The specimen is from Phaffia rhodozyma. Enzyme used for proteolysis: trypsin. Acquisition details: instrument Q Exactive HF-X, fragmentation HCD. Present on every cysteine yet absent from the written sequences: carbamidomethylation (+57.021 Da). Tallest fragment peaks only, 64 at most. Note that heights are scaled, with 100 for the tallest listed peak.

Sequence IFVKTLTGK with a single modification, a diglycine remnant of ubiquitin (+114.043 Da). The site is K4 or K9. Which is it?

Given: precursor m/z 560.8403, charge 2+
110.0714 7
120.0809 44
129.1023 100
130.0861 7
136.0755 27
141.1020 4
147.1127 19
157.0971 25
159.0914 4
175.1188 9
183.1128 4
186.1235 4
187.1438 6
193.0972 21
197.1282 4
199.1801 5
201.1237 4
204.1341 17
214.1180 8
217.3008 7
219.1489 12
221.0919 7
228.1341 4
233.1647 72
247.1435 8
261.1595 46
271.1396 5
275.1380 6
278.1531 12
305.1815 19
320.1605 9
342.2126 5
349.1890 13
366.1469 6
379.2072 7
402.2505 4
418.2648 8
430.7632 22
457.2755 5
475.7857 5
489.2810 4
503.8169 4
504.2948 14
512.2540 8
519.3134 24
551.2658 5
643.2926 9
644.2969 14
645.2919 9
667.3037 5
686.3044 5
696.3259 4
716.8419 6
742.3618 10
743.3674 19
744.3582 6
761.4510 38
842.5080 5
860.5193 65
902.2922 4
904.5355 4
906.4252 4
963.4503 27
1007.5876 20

The observation of y1 at 147.1127, y3 at 305.1815 and y5 at 519.3134 is consistent with K4 and inconsistent with K9. K4 carries the modification: IFVK[+114.0429]TLTGK.

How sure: 0.99
Assignments:
y1 147.1127
y2 204.1341
y3 305.1815
y4 418.2648
y5 519.3134
y6 761.4510
y7 860.5193
y7²⁺ 430.7632
y8 1007.5876
y8²⁺ 504.2948
b2 261.1595
y1-H2O 129.1023
y1-NH3 130.0861
y2-H2O 186.1235
y4-NH3²⁺ 201.1237
y7-H2O 842.5080
a2 233.1647
int(FV-CO) 219.1489
int(FV) 247.1435
int(VK[+114.0429]) 342.2126
int(K[+114.0429]TL) 457.2755
int(FVK[+114.0429]) 489.2810
F immonium 120.0809